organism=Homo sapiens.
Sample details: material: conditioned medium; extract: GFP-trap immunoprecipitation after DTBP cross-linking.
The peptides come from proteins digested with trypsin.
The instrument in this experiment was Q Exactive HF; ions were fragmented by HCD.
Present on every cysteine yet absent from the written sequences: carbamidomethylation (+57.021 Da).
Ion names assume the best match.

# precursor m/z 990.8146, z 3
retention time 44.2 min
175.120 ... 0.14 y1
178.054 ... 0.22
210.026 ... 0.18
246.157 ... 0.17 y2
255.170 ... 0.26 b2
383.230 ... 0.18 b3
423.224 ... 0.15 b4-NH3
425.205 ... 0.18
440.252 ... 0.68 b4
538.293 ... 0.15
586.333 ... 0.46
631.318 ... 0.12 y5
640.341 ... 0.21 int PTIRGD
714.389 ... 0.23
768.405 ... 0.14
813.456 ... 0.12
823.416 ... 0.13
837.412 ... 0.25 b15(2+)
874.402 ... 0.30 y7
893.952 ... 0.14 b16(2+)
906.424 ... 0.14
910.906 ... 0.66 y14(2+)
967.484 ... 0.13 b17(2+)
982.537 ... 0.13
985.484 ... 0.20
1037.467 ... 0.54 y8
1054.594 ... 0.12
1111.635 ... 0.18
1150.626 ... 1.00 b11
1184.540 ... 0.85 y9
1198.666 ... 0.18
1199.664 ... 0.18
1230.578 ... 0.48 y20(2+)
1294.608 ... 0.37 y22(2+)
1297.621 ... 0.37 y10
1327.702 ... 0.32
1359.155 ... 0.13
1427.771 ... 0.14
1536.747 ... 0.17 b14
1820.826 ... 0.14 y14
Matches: {"[Formyl]-LIQGAPTIRGDPECHLFYNEQQEAR": "85%", "something else": "15%"}
Mods: formylation on the N-terminus
Calculated mass: 2969.4090 Da
Cleavages seen: 13 of 24
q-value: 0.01
From protein: Insulin-like growth factor-binding protein 2 (IGFBP2, P18065)
Neutral mass: 2969.422 Da
Order not fixed by the main ion series: L1-I2, P6-D11, P12-C14, N19-E20, Q21-E23